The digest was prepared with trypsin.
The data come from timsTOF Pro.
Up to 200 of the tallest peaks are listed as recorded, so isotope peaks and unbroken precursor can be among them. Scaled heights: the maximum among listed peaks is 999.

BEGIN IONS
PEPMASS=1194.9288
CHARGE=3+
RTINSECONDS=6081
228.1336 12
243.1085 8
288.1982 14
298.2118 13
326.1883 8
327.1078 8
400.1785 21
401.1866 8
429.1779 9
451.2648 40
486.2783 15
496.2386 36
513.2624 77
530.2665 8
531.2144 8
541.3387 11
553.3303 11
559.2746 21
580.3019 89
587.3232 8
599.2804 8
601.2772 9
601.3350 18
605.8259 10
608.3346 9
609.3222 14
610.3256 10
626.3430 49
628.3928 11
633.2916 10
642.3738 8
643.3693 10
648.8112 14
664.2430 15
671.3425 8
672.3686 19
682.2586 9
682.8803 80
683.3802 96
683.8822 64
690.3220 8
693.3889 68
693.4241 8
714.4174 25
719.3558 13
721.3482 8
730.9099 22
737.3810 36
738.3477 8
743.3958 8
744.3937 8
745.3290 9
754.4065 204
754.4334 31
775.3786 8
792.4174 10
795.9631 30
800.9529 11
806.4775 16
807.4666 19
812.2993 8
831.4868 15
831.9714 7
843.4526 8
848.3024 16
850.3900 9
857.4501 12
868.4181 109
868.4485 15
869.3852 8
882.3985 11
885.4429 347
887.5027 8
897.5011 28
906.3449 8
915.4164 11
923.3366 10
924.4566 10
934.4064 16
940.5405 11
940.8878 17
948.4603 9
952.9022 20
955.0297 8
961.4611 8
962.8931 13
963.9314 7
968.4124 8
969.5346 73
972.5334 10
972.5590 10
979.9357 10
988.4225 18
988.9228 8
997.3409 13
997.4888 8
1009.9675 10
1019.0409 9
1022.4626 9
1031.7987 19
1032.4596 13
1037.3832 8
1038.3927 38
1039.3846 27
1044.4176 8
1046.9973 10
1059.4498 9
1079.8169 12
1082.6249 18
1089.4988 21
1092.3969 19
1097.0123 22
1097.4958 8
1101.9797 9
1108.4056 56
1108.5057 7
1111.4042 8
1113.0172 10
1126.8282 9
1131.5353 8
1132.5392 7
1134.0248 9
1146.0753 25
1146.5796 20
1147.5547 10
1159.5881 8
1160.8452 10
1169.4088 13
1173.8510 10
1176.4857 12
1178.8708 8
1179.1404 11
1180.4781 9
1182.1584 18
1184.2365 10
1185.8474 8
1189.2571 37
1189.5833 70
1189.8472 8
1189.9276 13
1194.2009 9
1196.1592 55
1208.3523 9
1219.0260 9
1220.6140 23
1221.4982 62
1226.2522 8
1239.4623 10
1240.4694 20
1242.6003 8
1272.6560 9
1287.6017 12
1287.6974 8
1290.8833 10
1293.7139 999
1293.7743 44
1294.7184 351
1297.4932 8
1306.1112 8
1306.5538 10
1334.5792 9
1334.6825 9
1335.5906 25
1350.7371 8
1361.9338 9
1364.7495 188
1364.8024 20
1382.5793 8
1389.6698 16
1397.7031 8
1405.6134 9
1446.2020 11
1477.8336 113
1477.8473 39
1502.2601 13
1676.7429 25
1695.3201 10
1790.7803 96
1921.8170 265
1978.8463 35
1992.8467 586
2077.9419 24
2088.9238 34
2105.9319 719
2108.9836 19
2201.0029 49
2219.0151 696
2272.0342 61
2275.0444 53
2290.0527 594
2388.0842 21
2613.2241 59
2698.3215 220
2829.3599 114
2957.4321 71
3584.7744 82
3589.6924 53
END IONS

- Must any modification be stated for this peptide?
  Reportable modification: yes; carbamidomethylation on C12.

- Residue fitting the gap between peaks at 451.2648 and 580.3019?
  Observed difference: 129.0371. Matching residue: glutamate (E). Residue mass: 129.0426.

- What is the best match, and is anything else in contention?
  NLDGLLQMPYGC(cam)GEQNMALLAPNIYILEYLR (0.99)

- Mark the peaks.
  y2 288.1982
y3 451.2648
y4 580.3019
y5 693.3889
y6 806.4775
y7 969.5346
y8 1082.6249
y10 1293.7139
y11 1364.7495
y11^2 682.8803
y12 1477.8473
y13^2 795.9631
y14^2 831.4868
y23 2698.3215
y24 2829.3599
y25 2957.4321
b2 228.1336
b4 400.1785
b5 513.2624
b6 626.3430
b7 754.4065
b8 885.4429
b15 1676.7429
b16 1790.7803
b17 1921.8170
b18 1992.8467
b19 2105.9319
b20 2219.0151
b21 2290.0527
y12-17^2 730.9099
b5-17 496.2386
b6-18 608.3346
b6-17 609.3222
b7-17 737.3810
b8-17 868.4181
b19-17 2088.9238
b20-18 2201.0029
b21-18 2272.0342
a8 857.4501
a19 2077.9419
prec-17^3 1189.2571
QN internal 243.1085
ALL internal 298.2118
PNIYI internal 601.3350
PNIYIL internal 714.4174
b6-17+i 610.3256
y11^2+i 683.3802
y11^2+2i 683.8822
prec-17^3+i 1189.5833
prec-17^3+2i 1189.9276
y10+i 1294.7184

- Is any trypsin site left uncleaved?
  Count: 0.